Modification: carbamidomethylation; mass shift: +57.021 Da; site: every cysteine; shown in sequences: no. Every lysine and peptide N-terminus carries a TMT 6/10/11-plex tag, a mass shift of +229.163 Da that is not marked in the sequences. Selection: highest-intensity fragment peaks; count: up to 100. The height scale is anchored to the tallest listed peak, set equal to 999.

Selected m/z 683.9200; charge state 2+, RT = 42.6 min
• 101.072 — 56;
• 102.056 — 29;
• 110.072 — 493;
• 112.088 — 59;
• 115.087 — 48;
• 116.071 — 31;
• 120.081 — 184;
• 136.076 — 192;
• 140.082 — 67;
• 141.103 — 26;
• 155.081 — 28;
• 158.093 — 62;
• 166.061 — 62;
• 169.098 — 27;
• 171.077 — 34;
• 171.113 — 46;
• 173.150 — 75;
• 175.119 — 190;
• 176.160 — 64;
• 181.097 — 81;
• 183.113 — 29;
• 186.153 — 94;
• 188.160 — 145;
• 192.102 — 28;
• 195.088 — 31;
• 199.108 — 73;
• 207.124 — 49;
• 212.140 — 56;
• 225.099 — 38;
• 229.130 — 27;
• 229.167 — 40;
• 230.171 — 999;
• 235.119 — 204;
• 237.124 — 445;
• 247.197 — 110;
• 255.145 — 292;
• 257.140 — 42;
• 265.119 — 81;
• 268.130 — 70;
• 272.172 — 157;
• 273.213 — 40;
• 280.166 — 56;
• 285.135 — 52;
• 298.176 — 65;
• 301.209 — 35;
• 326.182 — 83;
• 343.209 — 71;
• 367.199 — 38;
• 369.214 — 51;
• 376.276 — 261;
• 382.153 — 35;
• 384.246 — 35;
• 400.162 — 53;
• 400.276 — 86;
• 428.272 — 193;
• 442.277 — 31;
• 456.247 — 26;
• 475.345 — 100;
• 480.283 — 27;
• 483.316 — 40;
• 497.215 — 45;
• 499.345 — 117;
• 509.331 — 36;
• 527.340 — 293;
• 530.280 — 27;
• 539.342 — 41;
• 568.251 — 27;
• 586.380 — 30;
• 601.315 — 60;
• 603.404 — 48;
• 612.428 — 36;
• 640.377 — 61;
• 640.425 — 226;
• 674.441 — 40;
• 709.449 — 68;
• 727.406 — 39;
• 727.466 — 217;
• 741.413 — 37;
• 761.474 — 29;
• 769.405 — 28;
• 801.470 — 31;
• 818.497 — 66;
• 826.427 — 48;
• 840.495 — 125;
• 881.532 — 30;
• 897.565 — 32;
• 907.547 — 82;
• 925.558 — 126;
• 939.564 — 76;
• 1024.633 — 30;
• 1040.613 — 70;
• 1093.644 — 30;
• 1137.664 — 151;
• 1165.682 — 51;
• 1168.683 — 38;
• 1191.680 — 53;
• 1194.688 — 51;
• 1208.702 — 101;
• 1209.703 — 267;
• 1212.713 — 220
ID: PTVISPTVAPR
ID confidence: 99%
Modified residues: only the fixed ones; Elemental formula: C59[13C]4H108N15[15N]O17; Theoretical neutral mass: 1365.8183 Da; Mass error: +5.2 ppm; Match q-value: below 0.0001; Taxon: Mus musculus; Observed mass: 1365.825 Da; Residues the ladder does not order: P6-T7
Matched peaks: Imm-R-NH3 at 112.088 | y1-NH3 at 158.093 | y1 at 175.119 | cleaved tag at 230.171 | y2-NH3 at 255.145 | y2 at 272.172 | int. ISP-H2O at 280.166 | int. ISP at 298.176 | y3-NH3 at 326.182 | y3 at 343.209 | int. PTVA at 369.214 | a2 at 400.276 | b2 at 428.272 | y4 at 442.277 | a3 at 499.345 | b3-H2O at 509.331 | b3 at 527.340 | a4 at 612.428 | y6 at 640.377 | b4 at 640.425 | b5-H2O at 709.449 | y7 at 727.406 | y8 at 840.495 | a7 at 897.565 | b7-H2O at 907.547 | b7 at 925.558 | y9 at 939.564 | b8 at 1024.633 | y10 at 1040.613

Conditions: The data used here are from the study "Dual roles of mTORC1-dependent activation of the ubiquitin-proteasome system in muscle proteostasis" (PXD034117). Species sampled: Mus musculus. Sample conditions: material: skeletal muscle. The proteins were cleaved with trypsin. Mass spectrometer: Q Exactive HF.